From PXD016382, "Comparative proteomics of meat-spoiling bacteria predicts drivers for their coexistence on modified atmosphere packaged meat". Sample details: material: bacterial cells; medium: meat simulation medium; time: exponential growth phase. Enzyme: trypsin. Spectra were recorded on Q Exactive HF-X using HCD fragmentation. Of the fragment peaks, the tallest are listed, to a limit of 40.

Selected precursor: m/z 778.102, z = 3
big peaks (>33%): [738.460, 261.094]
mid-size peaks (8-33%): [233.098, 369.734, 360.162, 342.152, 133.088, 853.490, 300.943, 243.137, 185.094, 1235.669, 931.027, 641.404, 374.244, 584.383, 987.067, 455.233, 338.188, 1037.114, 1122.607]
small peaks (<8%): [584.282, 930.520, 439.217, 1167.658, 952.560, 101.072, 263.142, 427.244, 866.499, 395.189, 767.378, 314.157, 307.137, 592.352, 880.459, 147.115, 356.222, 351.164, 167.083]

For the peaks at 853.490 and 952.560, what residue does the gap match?
The peaks are 99.070 apart, matching valine (V) with residue mass 99.068.

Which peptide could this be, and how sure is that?
EMVLELISHLSQVDPGPINIK (confidence 99%)

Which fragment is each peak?
147.115 (y1), 374.244 (y3), 584.383 (y5), 641.404 (y6), 738.460 (y7), 369.734 (y7^2), 853.490 (y8), 427.244 (y8^2), 952.560 (y9), 1167.658 (y11), 930.520 (y17^2), 987.067 (y18^2), 261.094 (b2), 360.162 (b3), 342.152 (b3-H2O), 455.233 (b4-H2O), 584.282 (b5-H2O), 233.098 (a2), 243.137 (internal LE), 338.188 (internal ISH), 356.222 (internal LEL), 592.352 (internal PGPINI), 101.072 (imm(Q)), 931.027 (y17^2 iso1)

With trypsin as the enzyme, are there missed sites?
Zero.